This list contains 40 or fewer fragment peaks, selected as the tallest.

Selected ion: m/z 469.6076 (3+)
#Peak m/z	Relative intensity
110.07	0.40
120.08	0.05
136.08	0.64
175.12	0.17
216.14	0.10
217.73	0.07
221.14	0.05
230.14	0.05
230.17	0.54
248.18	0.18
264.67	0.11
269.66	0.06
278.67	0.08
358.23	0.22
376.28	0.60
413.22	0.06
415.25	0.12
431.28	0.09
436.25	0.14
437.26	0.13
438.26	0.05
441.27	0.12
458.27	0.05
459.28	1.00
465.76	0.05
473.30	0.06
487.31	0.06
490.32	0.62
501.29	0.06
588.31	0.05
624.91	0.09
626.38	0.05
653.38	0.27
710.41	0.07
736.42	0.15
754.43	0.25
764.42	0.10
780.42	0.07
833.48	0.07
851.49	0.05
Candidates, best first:
* (tmt)-QTPPTYNK(tmt), very high, 99%
Mods: a TMT 6/10/11-plex tag on the N-terminus and a TMT 6/10/11-plex tag on K8
Theoretical neutral mass: 1405.7971 Da
Precursor error: +2.7 ppm
Explained intensity: 66%
Cleavages seen: 7 of 7
Source protein: V-type proton ATPase 116 kDa subunit a 1 (Atp6v0a1, P25286)
Protein positions: 359-366
Protein's organism: Rattus norvegicus
Residues whose order the peaks leave open: none
Assigned peaks:
Imm-Y	136.08
intact tag	230.17
b(1)+	358.23
y(1)+	376.28
a(2)+	431.28
b(2)-H2O+	441.27
b(2)+	459.28
y(6)-H2O++	465.76
y(2)-NH3+	473.30
y(2)+	490.32
b(4)+	653.38
b(5)-H2O+	736.42
b(5)+	754.43
y(5)-H2O+	833.48
y(5)+	851.49

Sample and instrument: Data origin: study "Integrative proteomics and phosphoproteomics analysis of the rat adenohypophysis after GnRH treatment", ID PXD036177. The biological material was derived from Rattus norvegicus. Sample conditions: material: adenohypophysis; multiplexed conditions: negative control and GnRH (gonadorelin) treated. Digestion: trypsin. The measurements used Q Exactive HF as the mass spectrometer and HCD for fragmentation.